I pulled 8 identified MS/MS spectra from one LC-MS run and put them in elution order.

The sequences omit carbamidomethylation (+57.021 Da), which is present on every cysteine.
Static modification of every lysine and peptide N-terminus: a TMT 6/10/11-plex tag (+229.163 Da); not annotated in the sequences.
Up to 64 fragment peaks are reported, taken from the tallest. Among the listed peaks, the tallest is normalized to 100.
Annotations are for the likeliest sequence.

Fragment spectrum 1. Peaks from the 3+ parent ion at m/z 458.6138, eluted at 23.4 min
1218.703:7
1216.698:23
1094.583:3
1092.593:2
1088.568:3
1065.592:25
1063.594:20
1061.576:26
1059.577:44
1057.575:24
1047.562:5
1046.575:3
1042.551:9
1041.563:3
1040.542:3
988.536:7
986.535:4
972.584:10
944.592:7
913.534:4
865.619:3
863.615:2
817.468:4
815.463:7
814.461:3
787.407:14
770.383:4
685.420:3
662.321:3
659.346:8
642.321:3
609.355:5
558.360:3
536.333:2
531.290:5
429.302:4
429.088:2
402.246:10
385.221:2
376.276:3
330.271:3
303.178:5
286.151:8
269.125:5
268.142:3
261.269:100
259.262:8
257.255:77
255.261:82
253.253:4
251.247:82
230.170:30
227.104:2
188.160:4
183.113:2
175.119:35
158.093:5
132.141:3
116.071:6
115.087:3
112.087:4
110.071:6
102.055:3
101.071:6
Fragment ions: 101.07: immonium Q; 102.06: immonium E; 112.09: immonium R-NH3; 158.09: y1-NH3; 175.12: y1; 230.17: cleaved tag; 286.15: y2-NH3; 303.18: y2; 385.22: y3-NH3; 402.25: y3; 531.29: y4; 536.33: b5++; 642.32: y5-NH3; 659.35: y5; 770.38: y6-NH3; 787.41: y6; 944.59: a4; 972.58: b4
Match: KQQEVQR (high, 90%)
Taxon: Mytilus galloprovincialis

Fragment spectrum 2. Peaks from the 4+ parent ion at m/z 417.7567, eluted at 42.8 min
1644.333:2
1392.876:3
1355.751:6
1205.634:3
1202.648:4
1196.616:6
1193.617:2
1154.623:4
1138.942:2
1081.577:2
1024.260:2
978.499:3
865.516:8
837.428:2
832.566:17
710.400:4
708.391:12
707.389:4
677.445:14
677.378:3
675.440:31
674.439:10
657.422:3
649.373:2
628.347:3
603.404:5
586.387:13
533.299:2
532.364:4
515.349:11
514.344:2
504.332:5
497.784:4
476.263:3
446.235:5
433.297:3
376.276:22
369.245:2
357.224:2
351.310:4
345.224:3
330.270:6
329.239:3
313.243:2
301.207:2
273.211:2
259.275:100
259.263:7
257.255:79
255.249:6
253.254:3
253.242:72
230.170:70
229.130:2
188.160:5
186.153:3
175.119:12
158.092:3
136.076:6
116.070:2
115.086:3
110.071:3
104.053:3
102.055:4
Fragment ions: 102.06: immonium E; 136.08: immonium Y; 230.17: cleaved tag; 376.28: y1; 497.78: b4++; 515.35: y2-NH3; 532.36: y2; 533.30: b5++; 586.39: y3-NH3; 603.40: y3; 657.42: y4-NH3; 674.44: y4; 865.52: b3; 1081.58: y7
Match: KYDEAARK (high, 90%)
Taxon: Mytilus galloprovincialis

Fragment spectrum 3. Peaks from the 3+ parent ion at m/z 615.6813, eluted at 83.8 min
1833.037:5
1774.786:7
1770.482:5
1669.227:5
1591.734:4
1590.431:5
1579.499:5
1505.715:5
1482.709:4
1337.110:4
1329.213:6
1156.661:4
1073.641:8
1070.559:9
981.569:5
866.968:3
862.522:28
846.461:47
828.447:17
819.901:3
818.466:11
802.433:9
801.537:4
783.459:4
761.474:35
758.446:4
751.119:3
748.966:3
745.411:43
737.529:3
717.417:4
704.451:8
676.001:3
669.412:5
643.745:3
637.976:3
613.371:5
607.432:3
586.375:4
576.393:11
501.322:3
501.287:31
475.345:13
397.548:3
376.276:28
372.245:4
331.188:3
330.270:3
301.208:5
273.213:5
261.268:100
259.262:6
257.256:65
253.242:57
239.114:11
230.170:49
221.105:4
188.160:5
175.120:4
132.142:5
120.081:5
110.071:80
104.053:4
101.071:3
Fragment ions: 101.07: immonium Q; 104.05: immonium M; 110.07: immonium H; 221.11: TH-H2O internal; 230.17: cleaved tag; 239.11: TH internal; 273.21: a1; 301.21: b1; 372.25: b2; 376.28: y1; 475.35: y2; 501.29: b3; 576.39: y3; 704.45: y4; 717.42: a5; 745.41: b5; 761.47: y5; 818.47: a6; 828.45: b6-H2O; 846.46: b6; 862.52: y6; 981.57: y7-H2O
Match: AAELMTHTGQTVK (very high, 99%)
Taxon: Mytilus galloprovincialis

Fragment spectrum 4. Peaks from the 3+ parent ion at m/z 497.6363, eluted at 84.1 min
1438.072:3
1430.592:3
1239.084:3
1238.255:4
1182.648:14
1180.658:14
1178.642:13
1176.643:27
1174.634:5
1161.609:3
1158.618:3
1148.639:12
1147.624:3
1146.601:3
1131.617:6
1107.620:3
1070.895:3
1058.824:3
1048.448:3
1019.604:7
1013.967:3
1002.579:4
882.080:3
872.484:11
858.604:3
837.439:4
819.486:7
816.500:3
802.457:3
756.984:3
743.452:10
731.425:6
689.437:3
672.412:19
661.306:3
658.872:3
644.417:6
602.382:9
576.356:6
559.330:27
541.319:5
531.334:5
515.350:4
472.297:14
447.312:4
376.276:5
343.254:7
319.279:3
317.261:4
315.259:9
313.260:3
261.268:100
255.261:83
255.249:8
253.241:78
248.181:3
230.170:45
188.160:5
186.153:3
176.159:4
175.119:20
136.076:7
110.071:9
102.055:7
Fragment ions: 102.06: immonium E; 175.12: y1; 230.17: cleaved tag; 315.26: a1; 343.25: b1; 472.30: b2; 515.35: y2-NH3; 531.33: a3; 541.32: b3-H2O; 559.33: b3; 602.38: y3-NH3; 644.42: a4; 672.41: b4; 731.43: y4-NH3; 743.45: b5; 802.46: y5-NH3; 819.49: y5; 872.48: b6; 1002.58: y7-NH3; 1019.60: y7; 1131.62: y8-NH3; 1148.64: y8
Match: IESLAESKR (very high, 99%)
Taxon: Mytilus galloprovincialis

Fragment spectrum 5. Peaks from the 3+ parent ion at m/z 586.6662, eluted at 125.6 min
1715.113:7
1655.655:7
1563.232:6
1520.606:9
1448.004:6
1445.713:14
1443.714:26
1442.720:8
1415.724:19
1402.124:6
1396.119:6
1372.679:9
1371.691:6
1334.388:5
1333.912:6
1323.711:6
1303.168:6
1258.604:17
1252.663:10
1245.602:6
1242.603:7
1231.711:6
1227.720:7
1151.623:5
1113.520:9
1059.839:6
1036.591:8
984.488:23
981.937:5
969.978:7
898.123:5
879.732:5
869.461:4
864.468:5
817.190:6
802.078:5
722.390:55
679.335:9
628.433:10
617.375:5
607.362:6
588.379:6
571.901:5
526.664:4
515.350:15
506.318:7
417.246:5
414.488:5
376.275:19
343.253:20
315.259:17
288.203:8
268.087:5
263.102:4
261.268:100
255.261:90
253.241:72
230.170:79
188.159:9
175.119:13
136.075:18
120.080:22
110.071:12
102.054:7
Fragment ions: 102.05: immonium E; 120.08: immonium F; 136.08: immonium Y; 230.17: cleaved tag; 315.26: a1; 343.25: b1; 376.28: y1; 506.32: b2; 515.35: y2-NH3; 607.36: b3; 628.43: y3-NH3; 722.39: b4; 869.46: b5; 984.49: b6; 1036.59: y6; 1113.52: b7; 1151.62: y7; 1252.66: y8; 1415.72: y9
Match: IYTDFDEIRK (very high, 99%)

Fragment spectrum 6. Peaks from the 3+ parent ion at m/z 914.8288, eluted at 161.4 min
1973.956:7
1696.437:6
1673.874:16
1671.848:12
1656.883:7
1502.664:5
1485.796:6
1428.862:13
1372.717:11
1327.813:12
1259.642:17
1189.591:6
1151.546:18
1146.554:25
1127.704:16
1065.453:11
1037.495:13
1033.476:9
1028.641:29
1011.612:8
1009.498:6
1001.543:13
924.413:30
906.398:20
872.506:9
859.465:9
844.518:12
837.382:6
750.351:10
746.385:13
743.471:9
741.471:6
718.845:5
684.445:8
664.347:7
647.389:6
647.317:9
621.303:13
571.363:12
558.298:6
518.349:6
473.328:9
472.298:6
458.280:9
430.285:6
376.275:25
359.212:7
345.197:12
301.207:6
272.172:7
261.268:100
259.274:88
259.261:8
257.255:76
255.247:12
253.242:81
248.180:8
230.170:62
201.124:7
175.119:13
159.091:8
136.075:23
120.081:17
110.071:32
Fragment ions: 120.08: immonium F; 136.08: immonium Y; 175.12: y1; 230.17: cleaved tag; 272.17: y2; 458.28: y7++; 621.30: b3; 743.47: y5; 750.35: b4; 837.38: b5; 844.52: y6; 906.40: b6-H2O; 924.41: b6; 1009.50: a7; 1011.61: y8-NH3; 1028.64: y8; 1037.50: b7; 1127.70: y9; 1151.55: b8; 1327.81: y11; 1428.86: y12; 1502.66: b11
Match: FEDESSLNYTSLVIATGGKPR (very high, 99%)
Taxon: Mytilus galloprovincialis

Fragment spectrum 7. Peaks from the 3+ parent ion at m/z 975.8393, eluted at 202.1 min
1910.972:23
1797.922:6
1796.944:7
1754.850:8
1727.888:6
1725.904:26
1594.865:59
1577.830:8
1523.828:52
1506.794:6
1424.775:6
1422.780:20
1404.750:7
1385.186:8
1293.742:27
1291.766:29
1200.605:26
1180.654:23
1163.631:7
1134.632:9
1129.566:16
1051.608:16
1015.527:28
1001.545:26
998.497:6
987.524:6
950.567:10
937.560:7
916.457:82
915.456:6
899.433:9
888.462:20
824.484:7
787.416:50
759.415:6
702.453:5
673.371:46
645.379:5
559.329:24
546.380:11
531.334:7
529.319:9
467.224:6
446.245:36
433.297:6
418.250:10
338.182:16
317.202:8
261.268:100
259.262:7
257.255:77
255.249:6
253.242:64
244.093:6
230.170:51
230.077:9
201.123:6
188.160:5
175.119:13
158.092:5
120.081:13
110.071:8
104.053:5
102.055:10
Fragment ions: 102.06: immonium E; 104.05: immonium M; 158.09: y1-NH3; 175.12: y1; 230.17: cleaved tag; 244.09: NE internal; 317.20: b1; 338.18: y2; 418.25: a2; 446.25: b2; 467.22: y3; 531.33: a3; 559.33: b3; 645.38: a4; 673.37: b4; 759.42: a5; 787.42: b5; 824.48: y4; 888.46: a6; 899.43: b6-NH3; 916.46: b6; 937.56: y5; 998.50: b7-NH3; 1015.53: b7; 1051.61: y6; 1129.57: b8; 1163.63: y7-NH3; 1180.65: y7; 1200.61: b9; 1293.74: y8; 1422.78: y9; 1506.79: y10-NH3; 1523.83: y10; 1577.83: y11-NH3; 1594.87: y11; 1725.90: y12; 1796.94: y13; 1910.97: y14
Match: SELNNEVNAMATEIENLKEYR (very high, 99%)
Taxon: Mytilus galloprovincialis

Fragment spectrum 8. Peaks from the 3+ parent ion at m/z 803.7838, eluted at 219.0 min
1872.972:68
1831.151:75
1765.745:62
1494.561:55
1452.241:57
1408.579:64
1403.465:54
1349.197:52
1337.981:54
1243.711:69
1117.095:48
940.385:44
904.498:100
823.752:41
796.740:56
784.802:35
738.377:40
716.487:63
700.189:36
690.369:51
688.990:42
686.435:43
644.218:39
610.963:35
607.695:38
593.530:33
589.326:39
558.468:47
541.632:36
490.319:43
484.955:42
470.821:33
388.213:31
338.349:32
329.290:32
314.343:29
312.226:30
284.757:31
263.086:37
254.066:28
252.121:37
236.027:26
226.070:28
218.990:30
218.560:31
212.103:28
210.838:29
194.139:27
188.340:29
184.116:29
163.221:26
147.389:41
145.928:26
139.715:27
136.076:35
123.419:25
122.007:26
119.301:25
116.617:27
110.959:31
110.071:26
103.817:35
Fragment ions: 136.08: immonium Y; 490.32: y2; 589.33: b3; 690.37: b4; 716.49: y4; 904.50: b6
Match: IDMTITPIEESYALLNK (high, 90%)
Taxon: Mytilus galloprovincialis

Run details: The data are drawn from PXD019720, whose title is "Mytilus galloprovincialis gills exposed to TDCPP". The sample was obtained from Mytilus galloprovincialis. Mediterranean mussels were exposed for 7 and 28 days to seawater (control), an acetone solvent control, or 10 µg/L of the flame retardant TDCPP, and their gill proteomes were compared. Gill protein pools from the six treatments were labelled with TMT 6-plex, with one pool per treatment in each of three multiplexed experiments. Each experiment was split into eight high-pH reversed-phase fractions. Sample details: run type: fraction series; material: gills; mixed conditions: control, solvent control (acetone) and TDCPP 10 µg/L at 7 and 28 days; extract: high pH reversed-phase peptide fraction; fraction: fraction 5. Protein digestion was performed with trypsin. The instrument in this experiment was LTQ Orbitrap Elite.